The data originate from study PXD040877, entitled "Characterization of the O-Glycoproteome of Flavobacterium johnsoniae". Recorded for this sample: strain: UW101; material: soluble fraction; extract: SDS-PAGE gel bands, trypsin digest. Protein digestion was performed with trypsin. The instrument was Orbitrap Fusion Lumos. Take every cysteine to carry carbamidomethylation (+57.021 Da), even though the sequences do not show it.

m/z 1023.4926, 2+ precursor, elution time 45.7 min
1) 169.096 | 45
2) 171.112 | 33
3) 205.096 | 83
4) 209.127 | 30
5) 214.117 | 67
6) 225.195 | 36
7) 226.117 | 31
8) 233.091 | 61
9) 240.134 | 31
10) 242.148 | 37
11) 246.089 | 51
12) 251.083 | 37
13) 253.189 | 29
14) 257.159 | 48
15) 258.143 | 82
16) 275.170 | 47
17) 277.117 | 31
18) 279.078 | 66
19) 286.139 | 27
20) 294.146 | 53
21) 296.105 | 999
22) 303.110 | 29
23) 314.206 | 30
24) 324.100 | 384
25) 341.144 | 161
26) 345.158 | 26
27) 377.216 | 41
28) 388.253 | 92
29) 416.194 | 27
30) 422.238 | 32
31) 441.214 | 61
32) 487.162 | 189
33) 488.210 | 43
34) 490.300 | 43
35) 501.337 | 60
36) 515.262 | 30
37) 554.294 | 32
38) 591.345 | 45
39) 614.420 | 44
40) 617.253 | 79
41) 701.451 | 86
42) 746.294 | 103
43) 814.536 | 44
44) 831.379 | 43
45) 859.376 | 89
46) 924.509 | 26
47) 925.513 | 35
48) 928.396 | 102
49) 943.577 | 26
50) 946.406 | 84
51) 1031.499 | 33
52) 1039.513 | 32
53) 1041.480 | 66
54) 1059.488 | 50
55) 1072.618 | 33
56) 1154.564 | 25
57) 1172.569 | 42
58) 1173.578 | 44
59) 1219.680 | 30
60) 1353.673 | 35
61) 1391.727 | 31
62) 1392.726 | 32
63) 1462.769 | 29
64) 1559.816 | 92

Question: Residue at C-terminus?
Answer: K, that is, lysine.

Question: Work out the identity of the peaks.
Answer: y2 +QK 275.170, y3 +L 388.253, y4 +I 501.337, y5 +L 614.420, y6 +S 701.451, y7 +L 814.536, y8 +E 943.577, y9 +E 1072.618, y10 +F 1219.680, y12 +GD 1391.727, y13 +A 1462.769, y14 +P 1559.816, b2 +CY 324.100, b3 +Y 487.162, y2-H2O 257.159, y2-NH3 258.143, a2 296.105, int PA 169.096, int PAG 226.117, int LQ 242.148, int FE 277.117, int LSL 314.206, int PAGD 341.144, int PAGDF 488.210, int PAGDFE 617.253, y12 isotope 1392.726

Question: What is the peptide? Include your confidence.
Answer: CYYPAGDFEELSLILQK
Confidence in the match: 0.99
Could also be: n/a